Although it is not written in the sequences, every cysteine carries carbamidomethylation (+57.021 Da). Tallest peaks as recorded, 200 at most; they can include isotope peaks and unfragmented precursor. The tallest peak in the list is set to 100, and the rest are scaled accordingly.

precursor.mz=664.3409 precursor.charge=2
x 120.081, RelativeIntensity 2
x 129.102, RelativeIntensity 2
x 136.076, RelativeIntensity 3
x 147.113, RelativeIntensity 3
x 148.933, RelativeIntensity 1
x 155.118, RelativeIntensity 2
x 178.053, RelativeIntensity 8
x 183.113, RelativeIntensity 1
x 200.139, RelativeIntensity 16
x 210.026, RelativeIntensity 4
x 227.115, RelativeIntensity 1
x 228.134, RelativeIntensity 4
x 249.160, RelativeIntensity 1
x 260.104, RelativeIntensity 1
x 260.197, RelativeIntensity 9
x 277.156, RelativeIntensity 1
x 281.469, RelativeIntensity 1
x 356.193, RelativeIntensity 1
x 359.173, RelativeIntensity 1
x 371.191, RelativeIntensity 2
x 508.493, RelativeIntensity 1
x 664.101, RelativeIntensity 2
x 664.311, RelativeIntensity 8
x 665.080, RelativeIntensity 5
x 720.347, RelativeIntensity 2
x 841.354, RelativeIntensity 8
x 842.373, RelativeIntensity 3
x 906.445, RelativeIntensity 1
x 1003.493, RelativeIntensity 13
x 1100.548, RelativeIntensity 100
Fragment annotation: y1 +K = 147.11, y2 +L = 260.20, y6 = 720.35, y8 +SV = 906.45, y9 +P = 1003.49, y10 +P = 1100.55, b2 +NI = 228.13, y1-18 = 129.10, a2 = 200.14, int. PSVS = 371.19
Proposed peptide: NIPPSVSEEDLK (0.99)
PTMs: none
Elemental formula: C57H94N14O22
Error: +0.4 ppm
Protein match: Polypyrimidine tract-binding protein 1 (PTBP1, P26599)
Location: 486-497
Taxon: Homo sapiens
Precursor neutral mass: 1326.667 Da
Specificity: one end was not made by the enzyme
Stretches of unproven order: N1-I2, S5-V6, S7-D10

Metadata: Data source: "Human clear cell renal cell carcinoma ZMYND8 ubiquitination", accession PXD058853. The sample was sourced from Homo sapiens. Conditions of this sample: strain: HEK293T; material: cell lysate immunoprecipitate; genotype: overexpression of tagged ZMYND8, ubiquitin and SPOP. The protein sample was treated with trypsin for digestion. The experiment used LTQ Orbitrap Elite as its mass spectrometer. Processing: isotope clusters collapsed and converted to charge 1; other peaks left as measured.